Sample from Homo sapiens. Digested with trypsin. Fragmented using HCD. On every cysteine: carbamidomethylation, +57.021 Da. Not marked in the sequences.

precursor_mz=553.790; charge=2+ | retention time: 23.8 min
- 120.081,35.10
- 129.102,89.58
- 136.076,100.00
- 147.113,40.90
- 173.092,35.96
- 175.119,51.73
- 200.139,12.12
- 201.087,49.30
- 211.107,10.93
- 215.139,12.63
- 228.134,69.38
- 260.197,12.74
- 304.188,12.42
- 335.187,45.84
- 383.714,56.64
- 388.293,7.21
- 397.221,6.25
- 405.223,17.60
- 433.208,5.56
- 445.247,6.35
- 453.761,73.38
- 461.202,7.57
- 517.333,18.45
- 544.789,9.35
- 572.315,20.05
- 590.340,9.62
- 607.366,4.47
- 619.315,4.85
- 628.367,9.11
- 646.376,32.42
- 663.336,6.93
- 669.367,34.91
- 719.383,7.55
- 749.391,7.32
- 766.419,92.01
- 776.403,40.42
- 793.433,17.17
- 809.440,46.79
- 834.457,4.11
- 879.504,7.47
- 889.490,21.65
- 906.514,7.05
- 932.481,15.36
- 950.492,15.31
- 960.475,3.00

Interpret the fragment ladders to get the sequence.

The precursor's neutral mass is 1105.565 Da, given m/z 553.790 and charge 2+.

The y series is read from the C-terminus and starts from water plus a proton (19.018):
y1 147.113: +128.095 = K
y2 260.197: +113.084 = L/I
y3 388.293: +128.096 = K
y4 517.333: +129.040 = E
y5 646.376: +129.043 = E
y6 809.440: +163.064 = Y
What is left from the last y ion to MH+: 297.13 = an unresolved gap

The b ladder begins at 1.007 (a proton) and is read from the N-terminus:
b? 461.202: +460.195 = an unresolved gap
b? 960.475: +499.273 = an unresolved gap
Step from the final b ion to the whole peptide (MH+ - H2O): 128.09 = K

Sequence with mass gaps: [297.13 Da]YEEKLK. Read L as L or I.

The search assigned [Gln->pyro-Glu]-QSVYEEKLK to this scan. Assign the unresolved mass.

[Gln->pyro-Glu]-QSV weighs 297.132, for the gap of 297.13.
Calculated mass 1105.566 Da; observed 1105.565 Da.

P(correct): 0.99
Fragment annotation: {"y(1)-H2O": 129.102, "imm(Y)": 136.076, "y(1)": 147.113, "y(2)": 260.197, "y(3)": 388.293, "y(6)++": 405.223, "a(4)": 433.208, "b(4)": 461.202, "y(4)": 517.333, "parent-H2O++": 544.789, "y(5)-H2O": 628.367, "y(5)": 646.376, "y(6)": 809.440, "b(8)": 960.475}